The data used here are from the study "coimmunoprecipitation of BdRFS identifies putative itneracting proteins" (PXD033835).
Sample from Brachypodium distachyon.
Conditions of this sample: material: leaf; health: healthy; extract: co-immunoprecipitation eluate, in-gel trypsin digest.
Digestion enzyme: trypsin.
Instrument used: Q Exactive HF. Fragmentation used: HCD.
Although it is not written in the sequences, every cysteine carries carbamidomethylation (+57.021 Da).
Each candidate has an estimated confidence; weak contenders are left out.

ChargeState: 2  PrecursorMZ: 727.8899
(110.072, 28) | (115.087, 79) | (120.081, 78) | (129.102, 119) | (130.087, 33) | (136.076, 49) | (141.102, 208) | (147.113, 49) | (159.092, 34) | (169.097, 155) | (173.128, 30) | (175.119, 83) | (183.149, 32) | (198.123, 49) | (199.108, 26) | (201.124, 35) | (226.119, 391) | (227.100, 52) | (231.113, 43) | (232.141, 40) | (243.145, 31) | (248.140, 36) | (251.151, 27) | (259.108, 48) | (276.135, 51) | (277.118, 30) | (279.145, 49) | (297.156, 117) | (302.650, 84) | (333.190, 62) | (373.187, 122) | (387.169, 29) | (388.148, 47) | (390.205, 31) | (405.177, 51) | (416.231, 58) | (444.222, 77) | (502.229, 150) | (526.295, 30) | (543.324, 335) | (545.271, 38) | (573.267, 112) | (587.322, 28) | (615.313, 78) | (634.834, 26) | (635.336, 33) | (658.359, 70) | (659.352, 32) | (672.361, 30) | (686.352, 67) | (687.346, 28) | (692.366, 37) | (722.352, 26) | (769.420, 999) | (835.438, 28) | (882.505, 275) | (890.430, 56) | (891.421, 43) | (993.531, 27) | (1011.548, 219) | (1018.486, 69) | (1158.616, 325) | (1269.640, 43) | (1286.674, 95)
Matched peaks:
y1+ +R 175.12
y2+ +G 232.14
y3+ +T 333.19
y5+ +PL 543.32
y7+ +PE 769.42
y8+ +L 882.51
y9+ +E 1011.55
y10+ +F 1158.62
y11+ +Q 1286.67
y12++ +P 692.37
b2+ +AP 169.10
b3+ +Q 297.16
b4+ +F 444.22
b5+ +E 573.27
b6+ +L 686.35
y5-NH3+ 526.30
y9-H2O+ 993.53
y11-NH3+ 1269.64
y11-H2O++ 634.83
b3-H2O+ 279.15
a2+ 141.10
a4+ 416.23
a5+ 545.27
a6+ 658.36
internal PQ-CO 198.12
internal PQ 226.12
internal QF-CO 248.14
internal FE-H2O 259.11
internal QF 276.14
internal FE 277.12
internal PQF 373.19
internal QFE-H2O 387.17
internal FEL 390.21
internal QFE 405.18
internal PQFE 502.23
internal PQFEL 615.31
immonium F 120.08
y11-H2O++ 13C 635.34
Best hit: APQFELPEPLTGR (prob. 0.99)
Modified residues: none
Monoisotopic mass: 1453.7565 Da
Bond coverage: 10 of 12
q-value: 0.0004
Protein's organism: Brachypodium distachyon
Observed mass: 1453.765 Da
Residues the ladder does not order: P7-E8, P9-L10